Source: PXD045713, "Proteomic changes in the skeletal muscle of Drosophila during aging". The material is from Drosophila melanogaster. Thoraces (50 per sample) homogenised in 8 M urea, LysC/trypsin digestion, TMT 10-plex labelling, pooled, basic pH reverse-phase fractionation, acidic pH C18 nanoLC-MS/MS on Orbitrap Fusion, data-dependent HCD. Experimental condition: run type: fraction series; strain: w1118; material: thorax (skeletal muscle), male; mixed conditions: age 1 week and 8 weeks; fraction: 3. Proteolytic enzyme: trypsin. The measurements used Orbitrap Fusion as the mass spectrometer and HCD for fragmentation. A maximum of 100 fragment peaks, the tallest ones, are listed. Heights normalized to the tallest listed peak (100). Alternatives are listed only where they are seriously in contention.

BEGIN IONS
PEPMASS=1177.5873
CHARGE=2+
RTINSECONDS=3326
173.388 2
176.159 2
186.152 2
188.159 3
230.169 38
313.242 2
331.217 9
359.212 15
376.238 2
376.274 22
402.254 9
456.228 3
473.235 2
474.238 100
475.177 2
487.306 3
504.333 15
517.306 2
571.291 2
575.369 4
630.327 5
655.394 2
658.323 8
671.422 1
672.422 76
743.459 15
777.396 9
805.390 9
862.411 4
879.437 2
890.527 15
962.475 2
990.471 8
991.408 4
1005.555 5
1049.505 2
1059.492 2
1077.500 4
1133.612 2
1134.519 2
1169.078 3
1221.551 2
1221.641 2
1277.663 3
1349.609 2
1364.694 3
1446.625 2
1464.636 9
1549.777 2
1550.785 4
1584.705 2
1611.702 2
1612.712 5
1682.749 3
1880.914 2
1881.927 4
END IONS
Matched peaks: tag ion at 230.17; a1 at 331.22; b1 at 359.21; y1 at 376.27; b2-H2O at 456.23; b2 at 474.24; y2-NH3 at 487.31; y2 at 504.33; b3 at 571.29; y3 at 575.37; y10-H2O++ at 630.33; y4-NH3 at 655.39; b4 at 658.32; y4 at 672.42; y5 at 743.46; a5 at 777.40; b5 at 805.39; b6 at 862.41; y6 at 890.53; a7 at 962.48; b7 at 990.47; y7 at 1005.56; a8 at 1049.51; b8-H2O at 1059.49; b8 at 1077.50; y8 at 1133.61; b9 at 1134.52; prec-NH3++ at 1169.08; b10 at 1221.55; y10 at 1277.66; b11 at 1349.61; y11 at 1364.69; b12-H2O at 1446.63; b12 at 1464.64; y13 at 1549.78; b13 at 1611.70; b14 at 1682.75; y16 at 1880.91
Candidate peptides:
- [TMT6plex]-EDPSFGQSGSQDFAPAQK[TMT6plex] (confidence 99%)
Mods: a TMT 6/10/11-plex tag on the N-terminus and a TMT 6/10/11-plex tag on K18; Molecular formula: C97[13C]8H158N24[15N]2O35; Precursor error: +0.4 ppm; Backbone bonds with an ion: 17 of 17; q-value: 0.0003; Residues whose order the peaks leave open: none